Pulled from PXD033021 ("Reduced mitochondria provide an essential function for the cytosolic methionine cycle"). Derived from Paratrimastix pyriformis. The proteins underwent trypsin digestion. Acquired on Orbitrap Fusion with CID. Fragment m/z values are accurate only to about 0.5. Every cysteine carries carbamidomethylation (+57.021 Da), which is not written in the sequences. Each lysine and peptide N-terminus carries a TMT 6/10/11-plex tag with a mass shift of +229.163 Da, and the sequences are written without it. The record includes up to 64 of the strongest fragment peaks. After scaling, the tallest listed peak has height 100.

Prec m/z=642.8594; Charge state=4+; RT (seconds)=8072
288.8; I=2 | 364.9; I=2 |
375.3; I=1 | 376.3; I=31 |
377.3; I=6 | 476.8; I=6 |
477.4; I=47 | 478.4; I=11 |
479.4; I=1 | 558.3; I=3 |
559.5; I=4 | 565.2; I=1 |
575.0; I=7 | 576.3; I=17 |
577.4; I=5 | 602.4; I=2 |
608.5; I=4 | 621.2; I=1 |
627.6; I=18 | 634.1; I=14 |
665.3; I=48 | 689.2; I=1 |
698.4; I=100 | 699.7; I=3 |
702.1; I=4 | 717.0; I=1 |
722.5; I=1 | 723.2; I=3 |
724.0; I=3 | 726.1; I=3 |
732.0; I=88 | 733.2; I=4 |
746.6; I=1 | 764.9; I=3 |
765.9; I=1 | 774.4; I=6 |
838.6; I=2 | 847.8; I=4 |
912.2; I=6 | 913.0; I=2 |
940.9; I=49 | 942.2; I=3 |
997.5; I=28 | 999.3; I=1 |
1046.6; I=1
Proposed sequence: FYSVVSHVPAETFEGLVTK, near certain
Modified residues: only the fixed ones; Chemical formula: C115[13C]8H188N24[15N]2O33; Monoisotopic mass: 2567.4041 Da; Cleavages seen: 7 of 18; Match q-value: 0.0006; Protein: DNA repair protein RAD50 (PAPYR_561, A0ABQ8UTX3); Protein positions: 136-154; Species: Paratrimastix pyriformis; Neutral mass: 2567.408 Da
Interpreted peaks: [(940.9, "b15^2+"), (477.4, "y2"), (376.3, "y1"), (576.3, "y3"), (478.4, "y2 iso1"), (575.0, "b8^2+"), (912.2, "b14^2+"), (577.4, "y3 iso1"), (847.8, "b13^2+"), (559.5, "y3-NH3"), (702.1, "y11-H2O^2+"), (838.6, "b13-H2O^2+"), (288.8, "y3^2+")]